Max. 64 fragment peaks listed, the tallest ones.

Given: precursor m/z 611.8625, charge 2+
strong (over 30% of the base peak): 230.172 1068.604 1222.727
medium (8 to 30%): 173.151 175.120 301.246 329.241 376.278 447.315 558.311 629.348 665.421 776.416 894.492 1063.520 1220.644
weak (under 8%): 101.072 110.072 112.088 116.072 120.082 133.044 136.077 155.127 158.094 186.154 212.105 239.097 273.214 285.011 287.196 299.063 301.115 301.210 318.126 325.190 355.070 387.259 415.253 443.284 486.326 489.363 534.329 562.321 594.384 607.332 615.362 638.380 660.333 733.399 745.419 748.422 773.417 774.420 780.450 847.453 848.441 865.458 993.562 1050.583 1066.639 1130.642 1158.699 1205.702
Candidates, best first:
1. (tmt)-VNDAFAK(tmt) | 0.99
PTMs: a TMT 6/10/11-plex tag on the N-terminus and a TMT 6/10/11-plex tag on K7; Formula: C50[13C]8H93N11[15N]2O15; Precursor error: -1.5 ppm; Intensity explained: 60%; Bond coverage: 6 of 6; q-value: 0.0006; Protein match: Trigger factor (tig, Q0KBK5); Cleavage: one end was not made by the enzyme; Order taken from the database: none
Peak identities: 120.082 (F immonium) | 230.172 (intact tag) | 301.115 (int NDA) | 301.246 (a(1)+) | 329.241 (b(1)+) | 376.278 (y(1)+) | 443.284 (b(2)+) | 447.315 (y(2)+) | 558.311 (b(3)+) | 594.384 (y(3)+) | 629.348 (b(4)+) | 665.421 (y(4)+) | 748.422 (a(5)+) | 776.416 (b(5)+) | 780.450 (y(5)+) | 847.453 (b(6)+) | 894.492 (y(6)+) | 1222.727 (precursor+)

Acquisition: The sample derives from Cupriavidus necator H16. Sample details: strain: H16; material: cells. Proteins were subjected to digestion with trypsin. Mass spectrometer used: Q Exactive. Processing: isotope clusters collapsed and converted to charge 1; other peaks left as measured.